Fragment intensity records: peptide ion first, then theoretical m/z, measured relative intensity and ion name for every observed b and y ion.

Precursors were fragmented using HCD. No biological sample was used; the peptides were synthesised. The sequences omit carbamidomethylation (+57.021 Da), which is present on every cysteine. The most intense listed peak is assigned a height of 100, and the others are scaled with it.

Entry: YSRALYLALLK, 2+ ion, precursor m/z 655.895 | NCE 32
m=1051.59 h=100 = b9,
m=938.51 h=98 = b8,
m=147.11 h=55 = y1,
m=260.20 h=45 = y2,
m=1164.68 h=37 = b10,
m=867.47 h=21 = b7,
m=469.76 h=16 = b8²⁺,
m=754.39 h=14 = b6,
m=373.28 h=13 = y3,
m=434.24 h=9 = b7²⁺,
m=444.32 h=7 = y4,
m=526.30 h=4 = b9²⁺,
m=591.32 h=4 = b5,
m=720.47 h=4 = y6,
m=407.20 h=4 = b3,
m=904.59 h=4 = y8,
m=557.40 h=2 = y5,
m=833.55 h=2 = y7,
m=377.70 h=2 = b6²⁺,
m=251.10 h=1 = b2,
m=574.36 h=1 = y10²⁺,
m=530.85 h=1 = y9²⁺

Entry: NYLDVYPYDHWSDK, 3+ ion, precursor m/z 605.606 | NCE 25
m=769.35 h=100 = y12²⁺,
m=605.76 h=82 = y9²⁺,
m=1047.45 h=79 = y8,
m=712.81 h=77 = y11²⁺,
m=524.23 h=65 = y8²⁺,
m=278.11 h=51 = b2,
m=391.20 h=28 = b3,
m=655.30 h=18 = y10²⁺,
m=1210.52 h=12 = y9,
m=147.11 h=11 = y1,
m=672.31 h=8 = y5,
m=506.22 h=7 = b4,
m=950.40 h=7 = y7,
m=535.25 h=6 = y4,
m=787.34 h=5 = y6,
m=349.17 h=5 = y3,
m=850.88 h=5 = y13²⁺,
m=336.66 h=4 = y5²⁺,
m=262.14 h=3 = y2,
m=1309.58 h=2 = y10,
m=768.36 h=2 = b6

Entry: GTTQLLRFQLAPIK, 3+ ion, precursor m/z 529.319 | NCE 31
m=599.89 h=100 = y10²⁺,
m=543.35 h=62 = y9²⁺,
m=663.92 h=61 = y11²⁺,
m=714.44 h=58 = y12²⁺,
m=357.25 h=33 = y3,
m=147.11 h=24 = y1,
m=486.80 h=23 = y8²⁺,
m=159.08 h=16 = b2,
m=428.29 h=10 = y4,
m=541.37 h=8 = y5,
m=816.50 h=4 = y7,
m=260.20 h=3 = y2,
m=669.43 h=2 = y6,
m=501.27 h=2 = b5,
m=770.45 h=2 = b7,
m=388.18 h=1 = b4,
m=972.60 h=1 = y8,
m=385.73 h=1 = b7²⁺,
m=614.35 h=1 = b6,
m=408.75 h=1 = y7²⁺,
m=1198.77 h=1 = y10,
m=1045.58 h=1 = b9,
m=615.35 h=1 = b11²⁺,
m=1229.70 h=1 = b11,
m=1085.68 h=1 = y9,
m=579.84 h=1 = b10²⁺,
m=260.12 h=1 = b3,
m=271.19 h=1 = y5²⁺,
m=917.52 h=1 = b8,
m=764.96 h=1 = y13²⁺

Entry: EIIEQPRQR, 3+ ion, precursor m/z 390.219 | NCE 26
m=463.76 h=100 = y7²⁺,
m=407.22 h=98 = y6²⁺,
m=342.70 h=24 = y5²⁺,
m=278.67 h=8 = y4²⁺,
m=243.13 h=4 = b2,
m=520.30 h=3 = y8²⁺,
m=175.12 h=2 = y1,
m=556.33 h=1 = y4,
m=303.18 h=1 = y2,
m=230.14 h=1 = y3²⁺,
m=356.22 h=1 = b3,
m=684.39 h=1 = y5,
m=813.43 h=1 = y6,
m=459.28 h=1 = y3

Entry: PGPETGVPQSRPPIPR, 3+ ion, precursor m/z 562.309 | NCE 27
m=652.88 h=100 = y12²⁺,
m=794.43 h=83 = y15²⁺,
m=602.35 h=74 = y11²⁺,
m=524.31 h=52 = y9²⁺,
m=765.92 h=39 = y14²⁺,
m=717.40 h=32 = y13²⁺,
m=155.08 h=23 = b2,
m=381.18 h=17 = b4,
m=573.84 h=10 = y10²⁺,
m=579.36 h=8 = y5,
m=638.31 h=6 = b7,
m=553.78 h=6 = b11²⁺,
m=482.22 h=4 = b5,
m=707.38 h=2 = b14²⁺,
m=175.12 h=2 = y1,
m=252.13 h=2 = b3,
m=539.25 h=2 = b6,
m=272.17 h=1 = y2,
m=290.18 h=1 = y5²⁺,
m=411.75 h=1 = y7²⁺,
m=475.78 h=1 = y8²⁺,
m=1047.61 h=1 = y9,
m=368.23 h=1 = y6²⁺,
m=755.90 h=1 = b15²⁺,
m=482.31 h=1 = y4

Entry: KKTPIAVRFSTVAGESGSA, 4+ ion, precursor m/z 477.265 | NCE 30
m=664.91 h=100 = b12²⁺,
m=700.42 h=84 = b13²⁺,
m=728.94 h=79 = b14²⁺,
m=615.37 h=66 = b11²⁺,
m=129.10 h=55 = b2²⁺,
m=177.09 h=49 = y2,
m=793.46 h=32 = b15²⁺,
m=358.24 h=12 = b3,
m=257.20 h=11 = b2,
m=865.48 h=10 = b17²⁺,
m=467.29 h=9 = b13³⁺,
m=486.29 h=7 = b14³⁺,
m=564.85 h=7 = b10²⁺,
m=234.11 h=5 = y3,
m=410.58 h=5 = b11³⁺,
m=443.61 h=5 = b12³⁺,
m=558.32 h=4 = b16³⁺,
m=284.69 h=3 = b5²⁺,
m=577.32 h=2 = b17³⁺,
m=321.14 h=2 = y4,
m=447.80 h=2 = b8²⁺,
m=529.31 h=2 = b15³⁺,
m=376.90 h=2 = b10³⁺

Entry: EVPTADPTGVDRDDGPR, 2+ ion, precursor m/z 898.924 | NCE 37
m=592.79 h=100 = y11²⁺,
m=329.19 h=74 = y3,
m=444.22 h=16 = y4,
m=175.12 h=9 = y1,
m=784.87 h=8 = y15²⁺,
m=1468.66 h=6 = b14,
m=715.35 h=4 = y6,
m=559.25 h=3 = y5,
m=1353.63 h=3 = b13,
m=834.40 h=3 = y16²⁺,
m=544.26 h=2 = y10²⁺,
m=272.17 h=2 = y2,
m=229.12 h=2 = b2,
m=1184.57 h=2 = y11,
m=493.74 h=2 = y9²⁺

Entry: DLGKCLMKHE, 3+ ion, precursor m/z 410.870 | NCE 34
m=501.75 h=100 = y8²⁺,
m=285.12 h=87 = y2,
m=148.06 h=34 = y1,
m=817.37 h=26 = y6,
m=413.21 h=22 = y3,
m=544.25 h=19 = y4,
m=409.19 h=17 = y6²⁺,
m=229.12 h=16 = b2,
m=657.34 h=14 = y5,
m=473.24 h=12 = y7²⁺,
m=818.39 h=10 = b7,
m=409.70 h=7 = b7²⁺,
m=558.29 h=6 = y9²⁺,
m=473.75 h=5 = b8²⁺,
m=574.27 h=5 = b5,
m=207.11 h=2 = y3²⁺,
m=272.63 h=2 = y4²⁺,
m=687.35 h=1 = b6,
m=542.28 h=1 = b9²⁺,
m=329.17 h=1 = y5²⁺,
m=1002.49 h=1 = y8

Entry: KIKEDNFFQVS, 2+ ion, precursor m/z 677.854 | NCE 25
m=575.80 h=100 = b9²⁺,
m=625.33 h=78 = b10²⁺,
m=1150.59 h=39 = b9,
m=1022.53 h=34 = b8,
m=205.12 h=23 = y2,
m=875.46 h=17 = b7,
m=242.19 h=12 = b2,
m=511.77 h=9 = b8²⁺,
m=333.18 h=8 = y3,
m=728.39 h=7 = b6,
m=614.35 h=6 = b5,
m=1113.52 h=4 = y9,
m=106.05 h=4 = y1,
m=1226.61 h=4 = y10

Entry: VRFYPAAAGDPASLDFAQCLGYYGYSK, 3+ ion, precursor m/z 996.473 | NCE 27
m=837.38 h=100 = y7,
m=1048.52 h=99 = b10,
m=454.23 h=74 = y4,
m=617.29 h=65 = y5,
m=1110.49 h=60 = y9,
m=234.14 h=52 = y2,
m=950.46 h=41 = y8,
m=1238.55 h=39 = y10,
m=1309.59 h=37 = y11,
m=780.36 h=33 = y6,
m=1571.68 h=28 = y13,
m=524.76 h=28 = b10²⁺,
m=1216.61 h=24 = b12,
m=1456.66 h=19 = y12,
m=397.21 h=16 = y3,
m=875.43 h=16 = b17²⁺,
m=573.29 h=15 = b11²⁺,
m=970.45 h=15 = y17²⁺,
m=1303.64 h=13 = b13,
m=147.11 h=12 = y1,
m=1019.48 h=12 = b19²⁺,
m=652.33 h=12 = b13²⁺,
m=839.91 h=12 = b16²⁺,
m=608.81 h=9 = b12²⁺,
m=1416.73 h=9 = b14,
m=566.31 h=9 = b4,
m=766.38 h=8 = b15²⁺,
m=734.40 h=7 = b6,
m=939.46 h=7 = b18²⁺,
m=1684.77 h=6 = y14,
m=619.78 h=5 = y10²⁺